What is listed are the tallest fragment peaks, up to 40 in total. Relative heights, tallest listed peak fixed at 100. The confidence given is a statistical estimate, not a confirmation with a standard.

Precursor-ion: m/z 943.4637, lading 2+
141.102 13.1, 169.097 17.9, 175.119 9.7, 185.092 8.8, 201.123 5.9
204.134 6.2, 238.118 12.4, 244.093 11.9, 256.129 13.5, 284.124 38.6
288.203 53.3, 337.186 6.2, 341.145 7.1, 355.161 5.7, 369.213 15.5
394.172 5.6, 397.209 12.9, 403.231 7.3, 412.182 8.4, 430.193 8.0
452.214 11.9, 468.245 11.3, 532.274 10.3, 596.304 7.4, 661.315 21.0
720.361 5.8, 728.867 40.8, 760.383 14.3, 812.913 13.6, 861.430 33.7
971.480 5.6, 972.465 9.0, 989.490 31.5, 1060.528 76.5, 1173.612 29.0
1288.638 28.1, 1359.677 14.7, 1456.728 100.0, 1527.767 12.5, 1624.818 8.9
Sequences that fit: {"SSSPAPADIAQTVQ(+0.98)EDLR": 0.99}
Modified residues: deamidation on Q14
Calculated mass: 1884.9065 Da
Mass error: +3.4 ppm
Intensity explained: 96%
Bonds covered: 15 of 17
Source protein: Ras GTPase-activating protein-binding protein 1 (G3BP1, Q13283)
Protein positions: 230-247
Protein's organism: Homo sapiens
Fragment assignments:
141.102 13.1 <internal PA-CO>, 169.097 17.9 <internal PA>, 175.119 9.7 <y1>, 185.092 8.8 <internal SP>, 201.123 5.9 <internal TV>
204.134 6.2 <?>, 238.118 12.4 <internal SPA-H2O>, 244.093 11.9 <b3-H2O>, 256.129 13.5 <internal SPA>, 284.124 38.6 <internal PAD>
288.203 53.3 <y2>, 337.186 6.2 <internal PAPA>, 341.145 7.1 <b4-H2O>, 355.161 5.7 <internal APAD>, 369.213 15.5 <?>
394.172 5.6 <?>, 397.209 12.9 <internal PADI>, 403.231 7.3 <y3>, 412.182 8.4 <b5-H2O>, 430.193 8.0 <b5>
452.214 11.9 <internal PAPAD>, 468.245 11.3 <internal PADIA>, 532.274 10.3 <y4>, 596.304 7.4 <internal PADIAQ>, 661.315 21.0 <y5>
720.361 5.8 <y13-NH3^2>, 728.867 40.8 <y13^2>, 760.383 14.3 <y6>, 812.913 13.6 <y15^2>, 861.430 33.7 <y7>
971.480 5.6 <y8-H2O>, 972.465 9.0 <y8-NH3>, 989.490 31.5 <y8>, 1060.528 76.5 <y9>, 1173.612 29.0 <y10>
1288.638 28.1 <y11>, 1359.677 14.7 <y12>, 1456.728 100.0 <y13>, 1527.767 12.5 <y14>, 1624.818 8.9 <y15>

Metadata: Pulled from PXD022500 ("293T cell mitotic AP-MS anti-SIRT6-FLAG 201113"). Species: Homo sapiens. Sample conditions: strain: HEK293T; material: cells; treatment: paclitaxel (mitotic arrest); time: mitosis; medium: DMEM with 10% fetal bovine serum; extract: anti-FLAG immunoprecipitation, in-gel digest. Proteolysis was carried out with trypsin. Mass spectrometer Q Exactive HF, fragmentation HCD.